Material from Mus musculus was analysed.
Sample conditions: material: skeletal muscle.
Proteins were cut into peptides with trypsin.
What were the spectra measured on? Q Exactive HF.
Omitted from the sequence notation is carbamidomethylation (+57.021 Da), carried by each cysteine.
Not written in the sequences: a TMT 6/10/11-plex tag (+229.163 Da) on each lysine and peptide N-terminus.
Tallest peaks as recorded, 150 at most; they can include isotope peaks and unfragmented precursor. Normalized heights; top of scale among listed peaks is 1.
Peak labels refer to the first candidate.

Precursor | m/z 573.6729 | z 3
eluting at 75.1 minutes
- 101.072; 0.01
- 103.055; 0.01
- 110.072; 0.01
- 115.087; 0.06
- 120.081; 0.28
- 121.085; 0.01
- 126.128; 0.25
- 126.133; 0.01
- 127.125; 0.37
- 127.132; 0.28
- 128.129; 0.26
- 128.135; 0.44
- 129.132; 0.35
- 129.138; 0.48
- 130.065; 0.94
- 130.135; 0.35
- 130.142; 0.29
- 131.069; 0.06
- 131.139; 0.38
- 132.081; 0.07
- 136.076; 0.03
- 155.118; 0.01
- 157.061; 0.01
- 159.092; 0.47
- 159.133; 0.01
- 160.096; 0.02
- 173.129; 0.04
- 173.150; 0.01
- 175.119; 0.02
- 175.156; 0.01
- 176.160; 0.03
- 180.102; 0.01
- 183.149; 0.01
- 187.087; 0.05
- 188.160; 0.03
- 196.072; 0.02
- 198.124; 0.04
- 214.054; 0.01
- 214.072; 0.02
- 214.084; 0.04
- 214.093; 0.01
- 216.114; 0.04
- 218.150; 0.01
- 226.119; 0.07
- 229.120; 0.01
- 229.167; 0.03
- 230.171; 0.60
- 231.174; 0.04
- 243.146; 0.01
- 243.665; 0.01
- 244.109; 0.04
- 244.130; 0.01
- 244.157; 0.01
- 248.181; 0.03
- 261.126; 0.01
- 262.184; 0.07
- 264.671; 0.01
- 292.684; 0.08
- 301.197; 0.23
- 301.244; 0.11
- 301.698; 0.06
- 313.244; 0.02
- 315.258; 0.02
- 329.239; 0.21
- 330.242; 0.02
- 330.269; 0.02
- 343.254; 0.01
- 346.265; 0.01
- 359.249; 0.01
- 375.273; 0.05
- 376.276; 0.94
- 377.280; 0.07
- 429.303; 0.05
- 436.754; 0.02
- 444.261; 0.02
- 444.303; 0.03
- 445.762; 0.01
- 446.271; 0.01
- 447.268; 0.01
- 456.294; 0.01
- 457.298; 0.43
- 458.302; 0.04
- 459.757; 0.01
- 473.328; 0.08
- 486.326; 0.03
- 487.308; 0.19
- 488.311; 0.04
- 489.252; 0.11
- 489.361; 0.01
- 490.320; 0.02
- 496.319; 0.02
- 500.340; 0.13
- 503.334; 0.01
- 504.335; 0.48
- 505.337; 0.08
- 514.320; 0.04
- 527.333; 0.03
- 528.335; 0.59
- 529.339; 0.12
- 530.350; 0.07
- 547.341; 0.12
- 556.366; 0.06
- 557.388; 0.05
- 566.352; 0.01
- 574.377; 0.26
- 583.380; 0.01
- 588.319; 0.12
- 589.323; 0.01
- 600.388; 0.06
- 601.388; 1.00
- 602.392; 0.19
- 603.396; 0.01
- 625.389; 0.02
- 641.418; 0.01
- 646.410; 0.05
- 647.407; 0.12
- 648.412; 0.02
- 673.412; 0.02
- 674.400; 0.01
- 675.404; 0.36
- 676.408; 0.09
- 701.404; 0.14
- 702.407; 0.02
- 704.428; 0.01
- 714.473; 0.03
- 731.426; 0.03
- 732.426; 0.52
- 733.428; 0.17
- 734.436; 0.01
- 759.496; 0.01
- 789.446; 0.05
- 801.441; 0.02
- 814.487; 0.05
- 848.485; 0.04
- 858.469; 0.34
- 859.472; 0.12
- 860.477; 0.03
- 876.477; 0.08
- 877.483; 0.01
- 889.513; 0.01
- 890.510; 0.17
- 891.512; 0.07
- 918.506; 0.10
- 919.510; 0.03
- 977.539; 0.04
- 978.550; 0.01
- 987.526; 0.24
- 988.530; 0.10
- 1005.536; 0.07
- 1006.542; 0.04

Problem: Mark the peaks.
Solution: 376.276 (y1), 504.335 (y2), 601.388 (y3), 301.197 (y3 2+), 714.473 (y4), 329.239 (b1), 457.298 (b2), 528.335 (b3), 675.404 (b4), 732.426 (b5), 918.506 (b6), 1005.536 (b7), 359.249 (y1-NH3), 486.326 (y2-H2O), 487.308 (y2-NH3), 244.157 (y2-NH3 2+), 583.380 (y3-H2O), 292.684 (y3-NH3 2+), 987.526 (b7-H2O), 301.244 (a1), 429.303 (a2), 500.340 (a3), 647.407 (a4), 704.428 (a5), 890.510 (a6), 977.539 (a7), 198.124 (internal PQ-CO), 216.114 (internal GW-CO), 226.119 (internal PQ), 244.109 (internal GW), 101.072 (imm(Q)), 120.081 (imm(F)), 159.092 (imm(W)), 230.171 (intact tag), 126.128 (tag reporter), 126.133 (tag reporter), 127.125 (tag reporter), 127.132 (tag reporter), 128.129 (tag reporter), 128.135 (tag reporter), 129.132 (tag reporter), 129.138 (tag reporter), 130.135 (tag reporter), 130.142 (tag reporter), 131.139 (tag reporter), 121.085 (imm(F) M+1), 160.096 (imm(W) M+1), 231.174 (intact tag M+1), 301.698 (y3 2+ M+1), 330.242 (b1 M+1), 377.280 (y1 M+1), 458.302 (b2 M+1), 488.311 (y2-NH3 M+1), 505.337 (y2 M+1), 529.339 (b3 M+1), 602.392 (y3 M+1), 603.396 (y3 M+2), 648.412 (a4 M+1), 676.408 (b4 M+1), 733.428 (b5 M+1), 734.436 (b5 M+2), 891.512 (a6 M+1), 919.510 (b6 M+1), 978.550 (a7 M+1), 988.530 (b7-H2O M+1), 1006.542 (b7 M+1)

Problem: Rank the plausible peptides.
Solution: VQAFGWSLPQK
Confidence in the match: firm, 99%

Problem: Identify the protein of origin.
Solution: C-Jun-amino-terminal kinase-interacting protein 4 (Spag9, Q58A65), residues 643 to 653.

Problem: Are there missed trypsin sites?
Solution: No missed cleavages.